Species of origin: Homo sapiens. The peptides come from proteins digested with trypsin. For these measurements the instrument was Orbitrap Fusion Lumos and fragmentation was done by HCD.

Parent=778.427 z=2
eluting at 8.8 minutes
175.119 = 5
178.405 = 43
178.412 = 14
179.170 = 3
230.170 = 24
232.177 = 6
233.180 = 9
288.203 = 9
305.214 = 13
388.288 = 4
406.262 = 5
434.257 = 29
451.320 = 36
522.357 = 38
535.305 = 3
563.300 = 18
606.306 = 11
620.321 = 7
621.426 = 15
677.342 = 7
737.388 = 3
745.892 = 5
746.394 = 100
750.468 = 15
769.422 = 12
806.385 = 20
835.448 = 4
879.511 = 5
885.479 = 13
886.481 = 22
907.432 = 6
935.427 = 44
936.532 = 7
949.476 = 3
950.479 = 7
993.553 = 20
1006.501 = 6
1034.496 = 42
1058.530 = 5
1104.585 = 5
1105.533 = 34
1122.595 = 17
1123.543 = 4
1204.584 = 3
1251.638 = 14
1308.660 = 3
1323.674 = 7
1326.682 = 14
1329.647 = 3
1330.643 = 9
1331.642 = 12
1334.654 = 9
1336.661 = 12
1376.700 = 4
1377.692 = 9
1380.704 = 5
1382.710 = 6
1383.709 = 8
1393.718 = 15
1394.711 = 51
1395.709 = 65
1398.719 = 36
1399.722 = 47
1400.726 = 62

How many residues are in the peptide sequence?
9 residues long.

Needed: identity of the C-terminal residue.
That is lysine (K).

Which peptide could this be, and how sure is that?
(tmtpro)-EEGGEEVAK(tmtpro) (very high)

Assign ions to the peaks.
* 305.214 = intact tag
* 406.262 = a(1)+
* 434.257 = b(1)+
* 451.320 = y(1)+
* 522.357 = y(2)+
* 535.305 = a(2)+
* 563.300 = b(2)+
* 620.321 = b(3)+
* 621.426 = y(3)+
* 677.342 = b(4)+
* 750.468 = y(4)+
* 769.422 = parent-H2O++
* 806.385 = b(5)+
* 879.511 = y(5)+
* 907.432 = a(6)+
* 935.427 = b(6)+
* 936.532 = y(6)+
* 993.553 = y(7)+
* 1006.501 = a(7)+
* 1034.496 = b(7)+
* 1104.585 = y(8)-H2O+
* 1105.533 = b(8)+
* 1122.595 = y(8)+

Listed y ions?
y1, y2, y3, y4, y5, y6, y7 and y8.

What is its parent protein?
Band 4.1-like protein 3 (EPB41L3, Q9Y2J2), residues 903 to 911.

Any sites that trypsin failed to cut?
No site was missed.

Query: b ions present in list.
b1, b2, b3, b4, b5, b6, b7 and b8.